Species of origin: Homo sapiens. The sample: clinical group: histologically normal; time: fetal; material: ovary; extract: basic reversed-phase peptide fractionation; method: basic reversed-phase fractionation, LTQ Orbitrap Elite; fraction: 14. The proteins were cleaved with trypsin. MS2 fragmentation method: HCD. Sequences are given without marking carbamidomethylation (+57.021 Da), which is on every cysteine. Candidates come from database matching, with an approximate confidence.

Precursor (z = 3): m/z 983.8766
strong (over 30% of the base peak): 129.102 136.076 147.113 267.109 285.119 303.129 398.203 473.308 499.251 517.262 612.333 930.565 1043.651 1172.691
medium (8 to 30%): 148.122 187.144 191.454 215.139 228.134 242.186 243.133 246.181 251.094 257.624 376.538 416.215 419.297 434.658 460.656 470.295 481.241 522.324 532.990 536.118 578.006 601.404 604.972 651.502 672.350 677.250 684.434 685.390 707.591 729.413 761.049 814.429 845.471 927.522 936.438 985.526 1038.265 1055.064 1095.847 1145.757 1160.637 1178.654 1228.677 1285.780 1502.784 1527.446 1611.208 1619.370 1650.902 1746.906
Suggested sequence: [+43.0058]-GTTITLVLKEEASDYLELDTIKNLVK (confidence 0.99)
Molecular formula: C131H221N31O45; Protein: Endoplasmin (HSP90B1, P14625); Stretches of unproven order: G1-T3, L8-E11, S13-Y15, D19-I21, N23-L24
Peaks accounted for: 129.102: y1-H2O; 136.076: immonium Y; 147.113: y1; 187.144: internal-TI-CO; 215.139: internal-TI; 228.134: internal-NL; 242.186: internal-LK; 243.133: internal-LE; 246.181: y2; 285.119: b3-H2O; 303.129: b3; 398.203: b4-H2O; 416.215: b4; 470.295: internal-VLKE; 473.308: y4; 499.251: b5-H2O; 517.262: b5; 522.324: y9++; 601.404: y5; 612.333: b6-H2O; 729.413: b7; 930.565: y8; 1043.651: y9; 1160.637: y20++; 1172.691: y10; 1228.677: b11; 1285.780: y11; 1650.902: y14